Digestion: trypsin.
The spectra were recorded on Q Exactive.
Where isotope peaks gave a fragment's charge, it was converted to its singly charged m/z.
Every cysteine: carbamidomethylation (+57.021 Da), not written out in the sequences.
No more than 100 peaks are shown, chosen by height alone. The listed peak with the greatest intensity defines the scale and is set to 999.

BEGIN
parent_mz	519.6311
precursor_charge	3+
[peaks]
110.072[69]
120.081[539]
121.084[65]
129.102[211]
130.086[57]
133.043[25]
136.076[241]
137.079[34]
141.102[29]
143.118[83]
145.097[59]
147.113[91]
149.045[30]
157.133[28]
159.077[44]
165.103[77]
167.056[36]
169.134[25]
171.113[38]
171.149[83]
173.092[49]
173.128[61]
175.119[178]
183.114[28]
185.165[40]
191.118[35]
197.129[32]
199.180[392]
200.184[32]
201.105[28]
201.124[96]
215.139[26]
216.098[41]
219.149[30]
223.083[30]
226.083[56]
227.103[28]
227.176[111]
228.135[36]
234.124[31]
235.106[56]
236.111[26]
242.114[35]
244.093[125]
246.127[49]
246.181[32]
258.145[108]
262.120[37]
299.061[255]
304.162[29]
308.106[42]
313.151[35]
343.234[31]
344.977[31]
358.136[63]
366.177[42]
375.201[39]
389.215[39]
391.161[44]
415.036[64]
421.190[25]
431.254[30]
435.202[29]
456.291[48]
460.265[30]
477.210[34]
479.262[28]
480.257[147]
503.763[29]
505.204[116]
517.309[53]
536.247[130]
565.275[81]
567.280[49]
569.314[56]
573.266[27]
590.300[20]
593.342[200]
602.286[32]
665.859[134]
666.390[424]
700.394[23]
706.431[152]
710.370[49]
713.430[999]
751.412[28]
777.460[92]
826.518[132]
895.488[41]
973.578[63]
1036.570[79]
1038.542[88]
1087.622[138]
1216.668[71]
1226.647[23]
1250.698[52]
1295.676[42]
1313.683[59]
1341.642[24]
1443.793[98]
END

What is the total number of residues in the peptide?
13 amino acid residues.

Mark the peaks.
175.119 y1 +R
389.215 y3 +VD
517.309 y4 +K
713.430 y6 +PV
826.518 y7 +I
973.578 y8 +F
1087.622 y9 +N
1216.668 y10 +E
665.859 y11^2+ +N
1443.793 y12 +L
227.176 b2 +IL
1313.683 y11-NH3
567.280 b5-NH3
1250.698 b11-NH3
199.180 a2
358.136 int. NEN
375.201 int. NFI
391.161 int. ENF
505.204 int. NENF
120.081 imm F
121.084 imm F M+1
200.184 a2 M+1

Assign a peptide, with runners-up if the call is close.
ILNENFIPVKVDR - 99%

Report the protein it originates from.
Spermatogenesis-associated protein 20-like TRX domain-containing protein (NEMVEDRAFT_v1g171824, A7SLB5), residues 79 to 91.

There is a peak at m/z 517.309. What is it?
The peak at m/z 517.309 is assigned to y4, which represents the last 4 residues (KVDR), charge 1+.